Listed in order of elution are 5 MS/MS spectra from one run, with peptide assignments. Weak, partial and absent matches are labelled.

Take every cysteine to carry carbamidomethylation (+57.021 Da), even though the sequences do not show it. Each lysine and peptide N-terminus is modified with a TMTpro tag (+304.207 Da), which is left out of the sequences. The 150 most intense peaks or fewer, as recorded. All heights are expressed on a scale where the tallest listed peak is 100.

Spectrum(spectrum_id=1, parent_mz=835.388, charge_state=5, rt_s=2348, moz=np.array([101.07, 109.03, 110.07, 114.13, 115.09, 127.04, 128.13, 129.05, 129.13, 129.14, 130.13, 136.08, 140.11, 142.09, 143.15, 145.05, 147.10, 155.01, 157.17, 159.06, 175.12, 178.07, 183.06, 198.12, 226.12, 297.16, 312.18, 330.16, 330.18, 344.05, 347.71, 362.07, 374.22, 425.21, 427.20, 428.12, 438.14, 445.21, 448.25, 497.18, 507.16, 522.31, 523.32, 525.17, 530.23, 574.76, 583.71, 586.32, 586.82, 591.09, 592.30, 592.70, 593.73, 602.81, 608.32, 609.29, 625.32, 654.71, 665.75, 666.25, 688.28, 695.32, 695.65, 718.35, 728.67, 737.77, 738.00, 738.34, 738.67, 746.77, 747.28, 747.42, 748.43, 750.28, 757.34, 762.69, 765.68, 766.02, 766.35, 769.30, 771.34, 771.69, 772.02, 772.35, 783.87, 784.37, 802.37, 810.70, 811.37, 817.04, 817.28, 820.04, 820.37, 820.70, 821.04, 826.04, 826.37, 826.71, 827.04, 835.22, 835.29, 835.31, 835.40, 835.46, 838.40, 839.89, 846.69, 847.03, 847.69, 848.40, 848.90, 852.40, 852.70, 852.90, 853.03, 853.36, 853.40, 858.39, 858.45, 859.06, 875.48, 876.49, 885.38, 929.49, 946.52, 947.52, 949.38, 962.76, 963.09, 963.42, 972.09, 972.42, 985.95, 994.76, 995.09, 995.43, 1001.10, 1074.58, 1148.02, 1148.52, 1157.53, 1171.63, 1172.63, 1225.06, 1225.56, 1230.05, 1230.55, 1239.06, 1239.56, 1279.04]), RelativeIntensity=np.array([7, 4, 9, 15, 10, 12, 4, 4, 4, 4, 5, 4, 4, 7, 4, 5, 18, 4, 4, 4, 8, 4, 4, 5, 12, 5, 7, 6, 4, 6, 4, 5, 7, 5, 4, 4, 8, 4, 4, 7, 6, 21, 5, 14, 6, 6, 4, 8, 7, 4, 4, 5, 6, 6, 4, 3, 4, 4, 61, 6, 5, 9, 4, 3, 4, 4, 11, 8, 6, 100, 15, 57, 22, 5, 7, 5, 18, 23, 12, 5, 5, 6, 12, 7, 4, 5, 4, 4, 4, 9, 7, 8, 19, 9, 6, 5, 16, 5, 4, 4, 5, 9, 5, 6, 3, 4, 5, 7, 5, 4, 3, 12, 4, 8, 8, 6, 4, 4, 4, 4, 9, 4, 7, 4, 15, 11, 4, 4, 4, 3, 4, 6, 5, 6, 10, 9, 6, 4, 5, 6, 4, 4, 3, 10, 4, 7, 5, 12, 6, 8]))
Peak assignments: 175.12 -> y1 +R; 312.18 -> y2 +H; 522.31 -> y4 +PI; 747.42 -> y6 +PQ; 374.22 -> y6^2; 875.48 -> y7 +Q; 946.52 -> y8 +A; 1074.58 -> y9 +Q; 1171.63 -> y10 +P; 586.32 -> y10^2; 848.40 -> y14^2; 608.32 -> b3 +SSE; 602.81 -> b8^2; 718.35 -> b11^2 +SSG; 783.87 -> b12^2 +M; 852.40 -> b13^2 +H; 695.32 -> b16^3 +HEN; 738.00 -> b17^3 +Q; 771.69 -> b18^3 +T; 826.04 -> b19^3 +Y; 858.39 -> b20^3 +P; 858.45 -> y7-17; 929.49 -> y8-17; 839.89 -> y14-17^2; 1157.53 -> y19-17^2; 1148.02 -> b18-18^2; 1230.05 -> b19-17^2; 297.16 -> internal-PQA; 425.21 -> internal-PQAQ; 428.12 -> internal-PY[+79.9663]S; 438.14 -> internal-PPY[+79.9663]; 525.17 -> internal-PPY[+79.9663]S; 750.28 -> internal-PPY[+79.9663]SPQ; 101.07 -> immonium Q; 110.07 -> immonium H; 136.08 -> immonium Y; 128.13 -> reporter; 129.13 -> reporter; 129.14 -> reporter; 130.13 -> reporter; 523.32 -> y4 isotope; 586.82 -> y10^2 isotope; 695.65 -> b16^3 isotope; 738.34 -> b17^3 isotope; 738.67 -> b17^3 2nd isotope; 748.43 -> y6 isotope; 772.02 -> b18^3 isotope; 772.35 -> b18^3 2nd isotope; 784.37 -> b12^2 isotope; 826.37 -> b19^3 isotope; 826.71 -> b19^3 2nd isotope; 827.04 -> b19^3 3rd isotope; 848.90 -> y14^2 isotope; 852.90 -> b13^2 isotope; 853.40 -> b13^2 2nd isotope; 876.49 -> y7 isotope; 947.52 -> y8 isotope; 1148.52 -> b18-18^2 isotope; 1172.63 -> y10 isotope; 1230.55 -> b19-17^2 isotope
What it could be: {"SSEPVREDSSGMHHENQTYPPY[+79.9663]SPQAQPQPIHR as its M+2 isotope": "moderate, 75%", "SSEPVREDSSGMHHENQTY[+79.9663]PPYSPQAQPQPIHR as its M+2 isotope": "very low, 10%", "SSEPVREDSSGMHHEN[+0.9840]QTYPPY[+79.9663]SPQAQPQPIHR as its M+1 isotope": "very low, 5%"}

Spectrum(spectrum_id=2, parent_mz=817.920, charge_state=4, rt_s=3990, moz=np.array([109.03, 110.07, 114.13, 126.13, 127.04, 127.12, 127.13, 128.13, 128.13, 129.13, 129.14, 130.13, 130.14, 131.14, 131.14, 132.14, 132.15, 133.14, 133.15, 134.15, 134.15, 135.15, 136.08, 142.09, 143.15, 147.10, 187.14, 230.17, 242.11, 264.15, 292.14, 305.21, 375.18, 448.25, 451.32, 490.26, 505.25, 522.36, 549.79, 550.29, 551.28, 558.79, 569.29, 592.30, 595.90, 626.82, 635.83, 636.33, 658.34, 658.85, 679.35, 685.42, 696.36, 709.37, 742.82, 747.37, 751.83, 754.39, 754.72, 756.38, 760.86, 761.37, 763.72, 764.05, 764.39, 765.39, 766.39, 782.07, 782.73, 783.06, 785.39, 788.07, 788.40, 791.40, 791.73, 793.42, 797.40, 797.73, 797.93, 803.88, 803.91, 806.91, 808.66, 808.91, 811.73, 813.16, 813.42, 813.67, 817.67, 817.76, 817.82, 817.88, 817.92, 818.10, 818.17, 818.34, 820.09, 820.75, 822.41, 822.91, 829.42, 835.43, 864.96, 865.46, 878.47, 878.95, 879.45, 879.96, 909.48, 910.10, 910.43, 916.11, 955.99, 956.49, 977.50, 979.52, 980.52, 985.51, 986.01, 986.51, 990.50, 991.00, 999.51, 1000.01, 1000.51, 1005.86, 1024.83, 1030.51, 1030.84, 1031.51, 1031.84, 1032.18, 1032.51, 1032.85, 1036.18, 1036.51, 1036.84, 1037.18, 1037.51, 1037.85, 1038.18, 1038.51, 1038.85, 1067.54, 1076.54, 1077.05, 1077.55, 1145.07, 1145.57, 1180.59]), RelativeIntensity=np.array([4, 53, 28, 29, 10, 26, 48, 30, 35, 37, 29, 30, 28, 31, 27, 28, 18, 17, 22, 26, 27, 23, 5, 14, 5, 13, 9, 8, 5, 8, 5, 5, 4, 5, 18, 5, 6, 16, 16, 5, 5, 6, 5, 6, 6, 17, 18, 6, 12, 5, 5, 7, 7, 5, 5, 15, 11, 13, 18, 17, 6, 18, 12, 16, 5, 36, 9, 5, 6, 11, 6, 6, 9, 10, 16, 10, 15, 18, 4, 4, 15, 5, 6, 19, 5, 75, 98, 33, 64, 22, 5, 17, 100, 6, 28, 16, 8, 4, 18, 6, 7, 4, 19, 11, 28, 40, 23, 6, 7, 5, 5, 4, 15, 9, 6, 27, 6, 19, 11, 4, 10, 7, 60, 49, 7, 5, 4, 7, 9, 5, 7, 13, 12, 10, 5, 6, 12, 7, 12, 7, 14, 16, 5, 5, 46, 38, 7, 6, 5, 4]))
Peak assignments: 451.32 -> y1 +K; 522.36 -> y2 +A; 765.39 -> y3 +Y[+79.9663]; 878.47 -> y4 +I; 979.52 -> y5 +T; 490.26 -> y5^2; 558.79 -> y6^2 +H; 635.83 -> y8^2 +PG; 679.35 -> y9^2 +S; 756.38 -> y11^2 +PG; 709.37 -> b4; 909.48 -> b6 +SI; 658.34 -> b9^2 +YSR; 822.41 -> b13^2; 878.95 -> b14^2 +I; 955.99 -> b16^2 +PG; 999.51 -> b17^2 +S; 1076.54 -> b19^2 +PG; 1145.07 -> b20^2 +H; 763.72 -> b20^3; 797.40 -> b21^3 +T; 916.11 -> b23^3 +IY[+79.9663]; 549.79 -> y6-18^2; 626.82 -> y8-18^2; 747.37 -> y11-18^2; 990.50 -> b17-18^2; 1067.54 -> b19-18^2; 813.16 -> prec-18^4; 813.42 -> prec-17^4; 817.67 -> prec^4; 242.11 -> internal-PGS; 292.14 -> internal-PGH; 110.07 -> immonium H; 136.08 -> immonium Y; 305.21 -> whole tag; 126.13 -> reporter; 127.12 -> reporter; 127.13 -> reporter; 128.13 -> reporter; 128.13 -> reporter; 129.13 -> reporter; 129.14 -> reporter; 130.13 -> reporter; 130.14 -> reporter; 131.14 -> reporter; 131.14 -> reporter; 132.14 -> reporter; 132.15 -> reporter; 133.14 -> reporter; 133.15 -> reporter; 134.15 -> reporter; 134.15 -> reporter; 135.15 -> reporter; 550.29 -> y6-18^2 isotope; 636.33 -> y8^2 isotope; 658.85 -> b9^2 isotope; 764.05 -> b20^3 isotope; 764.39 -> b20^3 2nd isotope; 766.39 -> y3 isotope; 797.73 -> b21^3 isotope; 813.67 -> prec-17^4 isotope; 822.91 -> b13^2 isotope; 879.45 -> b14^2 isotope; 879.96 -> b14^2 2nd isotope; 956.49 -> b16^2 isotope; 980.52 -> y5 isotope; 991.00 -> b17-18^2 isotope; 1000.01 -> b17^2 isotope; 1000.51 -> b17^2 2nd isotope; 1077.05 -> b19^2 isotope; 1077.55 -> b19^2 2nd isotope; 1145.57 -> b20^2 isotope
What it could be: {"TSSESIYSRPGSSIPGSPGHTIY[+79.9663]AK as its M+1 isotope": "very high, 99%"}

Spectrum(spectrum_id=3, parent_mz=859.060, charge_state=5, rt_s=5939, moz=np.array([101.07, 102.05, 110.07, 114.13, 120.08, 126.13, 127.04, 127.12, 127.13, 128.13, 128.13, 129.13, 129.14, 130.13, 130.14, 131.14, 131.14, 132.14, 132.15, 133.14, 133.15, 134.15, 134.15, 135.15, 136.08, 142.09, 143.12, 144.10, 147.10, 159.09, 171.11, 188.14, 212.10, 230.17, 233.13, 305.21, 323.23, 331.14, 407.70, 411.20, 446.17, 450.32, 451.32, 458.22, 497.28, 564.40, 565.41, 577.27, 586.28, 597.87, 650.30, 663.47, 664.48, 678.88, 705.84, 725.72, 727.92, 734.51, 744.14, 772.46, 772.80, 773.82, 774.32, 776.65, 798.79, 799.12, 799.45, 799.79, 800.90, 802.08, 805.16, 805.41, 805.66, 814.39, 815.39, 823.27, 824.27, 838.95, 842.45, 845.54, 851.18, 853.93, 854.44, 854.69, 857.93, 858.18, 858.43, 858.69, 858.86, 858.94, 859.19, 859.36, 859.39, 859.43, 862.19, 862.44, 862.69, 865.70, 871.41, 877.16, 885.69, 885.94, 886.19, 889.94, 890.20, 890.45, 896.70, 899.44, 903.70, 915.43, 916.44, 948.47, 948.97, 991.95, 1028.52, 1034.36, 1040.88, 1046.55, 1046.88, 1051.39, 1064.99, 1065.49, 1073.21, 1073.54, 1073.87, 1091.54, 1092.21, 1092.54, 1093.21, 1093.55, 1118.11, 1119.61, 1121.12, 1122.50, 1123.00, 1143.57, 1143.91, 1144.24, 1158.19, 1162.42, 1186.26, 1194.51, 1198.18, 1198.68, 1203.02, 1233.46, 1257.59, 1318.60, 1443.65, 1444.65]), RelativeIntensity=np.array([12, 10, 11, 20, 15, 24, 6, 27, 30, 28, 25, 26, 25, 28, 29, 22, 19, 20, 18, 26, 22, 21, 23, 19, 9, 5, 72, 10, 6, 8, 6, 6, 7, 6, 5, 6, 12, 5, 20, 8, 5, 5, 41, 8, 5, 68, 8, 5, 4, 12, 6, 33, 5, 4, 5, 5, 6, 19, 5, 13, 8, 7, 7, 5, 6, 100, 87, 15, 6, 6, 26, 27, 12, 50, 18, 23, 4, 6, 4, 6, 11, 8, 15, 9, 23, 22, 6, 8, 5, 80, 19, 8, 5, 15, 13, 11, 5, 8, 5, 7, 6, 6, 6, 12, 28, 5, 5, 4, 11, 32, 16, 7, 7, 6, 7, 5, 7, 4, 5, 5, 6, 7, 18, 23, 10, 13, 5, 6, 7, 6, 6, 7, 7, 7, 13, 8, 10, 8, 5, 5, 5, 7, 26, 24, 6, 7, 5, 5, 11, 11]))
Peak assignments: 451.32 -> y1 +K; 564.40 -> y2 +L; 663.47 -> y3 +V; 734.51 -> y4 +A; 948.47 -> y13^2; 597.87 -> b5^2; 1198.18 -> b12^2; 799.12 -> b12^3; 877.16 -> b14^3 +PH; 1073.21 -> b18^3; 1143.57 -> b20^3 +PN; 1186.26 -> b21^3 +Q; 845.54 -> y5-17; 858.86 -> prec^5; 411.20 -> internal-PNQA; 823.27 -> internal-PHTY[+79.9663]ED; 101.07 -> immonium Q; 102.05 -> immonium E; 110.07 -> immonium H; 136.08 -> immonium Y; 305.21 -> whole tag; 126.13 -> reporter; 127.12 -> reporter; 127.13 -> reporter; 128.13 -> reporter; 128.13 -> reporter; 129.13 -> reporter; 129.14 -> reporter; 130.13 -> reporter; 130.14 -> reporter; 131.14 -> reporter; 131.14 -> reporter; 132.14 -> reporter; 132.15 -> reporter; 133.14 -> reporter; 133.15 -> reporter; 134.15 -> reporter; 134.15 -> reporter; 135.15 -> reporter; 565.41 -> y2 isotope; 664.48 -> y3 isotope; 799.45 -> b12^3 isotope; 799.79 -> b12^3 2nd isotope; 824.27 -> internal-PHTY[+79.9663]ED isotope; 948.97 -> y13^2 isotope; 1073.54 -> b18^3 isotope; 1073.87 -> b18^3 2nd isotope; 1143.91 -> b20^3 isotope; 1144.24 -> b20^3 2nd isotope; 1198.68 -> b12^2 isotope
What it could be: {"SEQLKPLKTY[+79.9663]VDPHTY[+79.9663]EDPNQAVLK as its M+1 isotope": "moderate, 80%"}

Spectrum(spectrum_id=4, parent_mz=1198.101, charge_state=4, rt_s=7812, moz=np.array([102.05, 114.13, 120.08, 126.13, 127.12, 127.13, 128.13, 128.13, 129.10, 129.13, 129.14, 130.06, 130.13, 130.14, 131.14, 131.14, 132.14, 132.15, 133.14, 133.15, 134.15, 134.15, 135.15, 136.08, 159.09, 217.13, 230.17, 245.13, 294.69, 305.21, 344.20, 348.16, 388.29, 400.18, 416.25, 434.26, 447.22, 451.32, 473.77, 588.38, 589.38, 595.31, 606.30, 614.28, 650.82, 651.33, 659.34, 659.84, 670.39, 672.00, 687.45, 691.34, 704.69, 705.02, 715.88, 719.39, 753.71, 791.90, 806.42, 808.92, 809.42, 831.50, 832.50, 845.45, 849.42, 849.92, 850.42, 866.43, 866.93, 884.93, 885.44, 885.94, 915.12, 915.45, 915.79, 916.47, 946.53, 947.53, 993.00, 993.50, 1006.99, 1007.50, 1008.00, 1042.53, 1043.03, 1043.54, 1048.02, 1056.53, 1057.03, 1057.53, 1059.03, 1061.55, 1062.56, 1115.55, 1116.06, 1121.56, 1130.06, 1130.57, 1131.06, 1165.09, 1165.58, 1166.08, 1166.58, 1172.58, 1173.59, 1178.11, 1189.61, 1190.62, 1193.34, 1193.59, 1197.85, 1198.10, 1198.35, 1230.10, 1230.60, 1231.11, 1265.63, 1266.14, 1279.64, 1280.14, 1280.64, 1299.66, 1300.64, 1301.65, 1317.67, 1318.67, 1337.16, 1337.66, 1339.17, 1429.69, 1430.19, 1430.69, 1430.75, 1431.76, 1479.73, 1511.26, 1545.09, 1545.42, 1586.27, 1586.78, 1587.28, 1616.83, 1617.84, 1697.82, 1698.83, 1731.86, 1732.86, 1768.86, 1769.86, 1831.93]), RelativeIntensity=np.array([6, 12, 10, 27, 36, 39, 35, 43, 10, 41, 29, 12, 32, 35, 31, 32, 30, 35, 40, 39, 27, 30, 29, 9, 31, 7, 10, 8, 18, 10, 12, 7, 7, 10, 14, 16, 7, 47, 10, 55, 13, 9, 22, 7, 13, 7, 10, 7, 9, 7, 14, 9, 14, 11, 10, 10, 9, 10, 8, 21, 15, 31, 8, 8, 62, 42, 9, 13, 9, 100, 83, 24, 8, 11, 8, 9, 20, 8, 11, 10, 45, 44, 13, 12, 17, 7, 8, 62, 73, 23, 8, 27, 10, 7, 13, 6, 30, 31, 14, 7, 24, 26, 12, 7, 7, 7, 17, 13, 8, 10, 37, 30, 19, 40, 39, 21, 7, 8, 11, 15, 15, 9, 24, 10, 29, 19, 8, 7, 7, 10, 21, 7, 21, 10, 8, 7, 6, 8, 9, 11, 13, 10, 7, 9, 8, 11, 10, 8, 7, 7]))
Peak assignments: 451.32 -> y1 +K; 588.38 -> y2 +H; 294.69 -> y2^2; 687.45 -> y3 +V; 831.50 -> y5 +GS; 416.25 -> y5^2; 946.53 -> y6 +D; 473.77 -> y6^2; 1061.55 -> y7 +D; 1189.61 -> y8 +Q; 595.31 -> y8^2; 1317.67 -> y9 +Q; 659.34 -> y9^2; 1430.75 -> y10 +I; 715.88 -> y10^2; 1616.83 -> y11 +W; 808.92 -> y11^2; 1731.86 -> y12 +D; 866.43 -> y12^2; 1115.55 -> y17^2; 1165.09 -> y18^2 +V; 434.26 -> b1 +E; 606.30 -> b3 +GD; 719.39 -> b4 +L; 806.42 -> b5 +S; 670.39 -> b7^2 +TK; 791.90 -> b8^2 +Y[+79.9663]; 1697.82 -> b9 +D; 849.42 -> b9^2; 1768.86 -> b10 +A; 884.93 -> b10^2; 1006.99 -> b12^2 +PF; 1056.53 -> b13^2 +V; 1130.06 -> b14^2 +F; 1165.58 -> b15^2 +A; 1230.10 -> b16^2 +E; 1279.64 -> b17^2 +V; 1429.69 -> b20^2 +NAD; 1586.27 -> b23^2 +VVD; 1172.58 -> y8-17; 1299.66 -> y9-18; 1300.64 -> y9-17; 650.82 -> y9-17^2; 1121.56 -> b14-17^2; 1193.34 -> prec-17^4; 217.13 -> internal-PF-28; 245.13 -> internal-PF; 344.20 -> internal-PFV; 348.16 -> internal-FAE; 400.18 -> internal-VNAD; 447.22 -> internal-VFAE; 691.34 -> internal-PFVFAE; 102.05 -> immonium E; 120.08 -> immonium F; 136.08 -> immonium Y; 159.09 -> immonium W; 305.21 -> whole tag; 126.13 -> reporter; 127.12 -> reporter; 127.13 -> reporter; 128.13 -> reporter; 128.13 -> reporter; 129.13 -> reporter; 129.14 -> reporter; 130.13 -> reporter; 130.14 -> reporter; 131.14 -> reporter; 131.14 -> reporter; 132.14 -> reporter; 132.15 -> reporter; 133.14 -> reporter; 133.15 -> reporter; 134.15 -> reporter; 134.15 -> reporter; 135.15 -> reporter; 589.38 -> y2 isotope; 651.33 -> y9-17^2 isotope; 659.84 -> y9^2 isotope; 809.42 -> y11^2 isotope; 832.50 -> y5 isotope; 849.92 -> b9^2 isotope; 850.42 -> b9^2 2nd isotope; 866.93 -> y12^2 isotope; 885.44 -> b10^2 isotope; 885.94 -> b10^2 2nd isotope; 947.53 -> y6 isotope; 1007.50 -> b12^2 isotope; 1008.00 -> b12^2 2nd isotope; 1057.03 -> b13^2 isotope; 1057.53 -> b13^2 2nd isotope; 1062.56 -> y7 isotope; 1116.06 -> y17^2 isotope; 1130.57 -> b14^2 isotope; 1131.06 -> b14^2 2nd isotope; 1166.08 -> b15^2 isotope; 1166.58 -> b15^2 2nd isotope; 1173.59 -> y8-17 isotope; 1190.62 -> y8 isotope; 1193.59 -> prec-17^4 isotope; 1230.60 -> b16^2 isotope; 1231.11 -> b16^2 2nd isotope; 1280.14 -> b17^2 isotope; 1280.64 -> b17^2 2nd isotope; 1301.65 -> y9-17 isotope; 1318.67 -> y9 isotope; 1430.19 -> b20^2 isotope; 1430.69 -> b20^2 2nd isotope; 1431.76 -> y10 isotope; 1586.78 -> b23^2 isotope; 1587.28 -> b23^2 2nd isotope; 1617.84 -> y11 isotope; 1698.83 -> b9 isotope; 1732.86 -> y12 isotope; 1769.86 -> b10 isotope
What it could be: {"EGDLSTKY[+79.9663]DAPFVFAEVNADVVDWIQQDDGSVHK as its M+2 isotope": "very high, 99%"}

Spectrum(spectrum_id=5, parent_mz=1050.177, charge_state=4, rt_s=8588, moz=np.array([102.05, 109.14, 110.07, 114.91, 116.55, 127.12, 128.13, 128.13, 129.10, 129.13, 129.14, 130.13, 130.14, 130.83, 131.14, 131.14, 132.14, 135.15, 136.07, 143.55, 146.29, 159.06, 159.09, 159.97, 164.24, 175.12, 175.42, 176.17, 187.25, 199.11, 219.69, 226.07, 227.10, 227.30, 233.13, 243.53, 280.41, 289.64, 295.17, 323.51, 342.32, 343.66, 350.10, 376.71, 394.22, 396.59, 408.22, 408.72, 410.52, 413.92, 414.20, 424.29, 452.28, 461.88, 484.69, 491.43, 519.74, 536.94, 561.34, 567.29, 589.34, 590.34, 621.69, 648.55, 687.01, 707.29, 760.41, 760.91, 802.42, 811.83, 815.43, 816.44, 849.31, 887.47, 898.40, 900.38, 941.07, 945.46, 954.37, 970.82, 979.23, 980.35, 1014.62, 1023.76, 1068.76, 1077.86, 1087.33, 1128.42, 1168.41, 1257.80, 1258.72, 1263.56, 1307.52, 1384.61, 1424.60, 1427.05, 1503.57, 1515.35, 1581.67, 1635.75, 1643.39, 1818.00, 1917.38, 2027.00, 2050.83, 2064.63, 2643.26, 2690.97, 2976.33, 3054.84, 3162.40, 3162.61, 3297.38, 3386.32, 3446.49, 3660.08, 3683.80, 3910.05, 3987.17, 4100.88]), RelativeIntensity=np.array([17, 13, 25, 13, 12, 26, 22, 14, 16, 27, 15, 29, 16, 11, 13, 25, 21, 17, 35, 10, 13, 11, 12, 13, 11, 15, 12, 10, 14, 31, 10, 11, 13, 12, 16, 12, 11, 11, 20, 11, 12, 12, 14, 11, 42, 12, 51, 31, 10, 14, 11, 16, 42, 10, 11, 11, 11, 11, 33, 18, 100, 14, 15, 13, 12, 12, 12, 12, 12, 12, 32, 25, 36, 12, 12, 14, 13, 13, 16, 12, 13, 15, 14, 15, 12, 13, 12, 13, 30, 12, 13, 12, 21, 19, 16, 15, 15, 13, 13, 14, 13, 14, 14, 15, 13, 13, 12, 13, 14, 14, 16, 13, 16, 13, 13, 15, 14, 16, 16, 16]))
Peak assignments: 175.12 -> y1 +R; 849.31 -> y7; 980.35 -> y8 +M; 1168.41 -> y10 +GM; 452.28 -> b1 +F; 589.34 -> b2 +H; 295.17 -> b2^2; 815.43 -> b4 +PE; 408.22 -> b4^2; 1384.61 -> b21-17^2; 424.29 -> a1; 561.34 -> a2; 102.05 -> immonium E; 110.07 -> immonium H; 136.07 -> immonium Y; 127.12 -> reporter; 128.13 -> reporter; 128.13 -> reporter; 129.13 -> reporter; 129.14 -> reporter; 130.13 -> reporter; 130.14 -> reporter; 131.14 -> reporter; 131.14 -> reporter; 132.14 -> reporter; 135.15 -> reporter; 408.72 -> b4^2 isotope; 590.34 -> b2 isotope; 816.44 -> b4 isotope
What it could be: {"FHPEPYGLEDDQRSMGYDDLDY[+79.9663]GMMSDY[+79.9663]GTAR as its M+2 isotope": "very low, 20%", "FHPEPYGLEDDQRSMGY[+79.9663]DDLDYGMMSDY[+79.9663]GTAR as its M+2 isotope": "very low, 15%", "FHPEPY[+79.9663]GLEDDQRSMGYDDLDYGMMSDY[+79.9663]GTAR as its M+2 isotope": "very low, 15%"}

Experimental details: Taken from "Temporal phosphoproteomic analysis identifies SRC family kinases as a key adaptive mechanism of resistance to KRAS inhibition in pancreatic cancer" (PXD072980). Taxon: Homo sapiens. Conditions of this sample: strain: Panc 04.03; material: pancreatic cancer cells. The protease here was trypsin. Fragmentation by HCD; spectra measured on Orbitrap Exploris 480.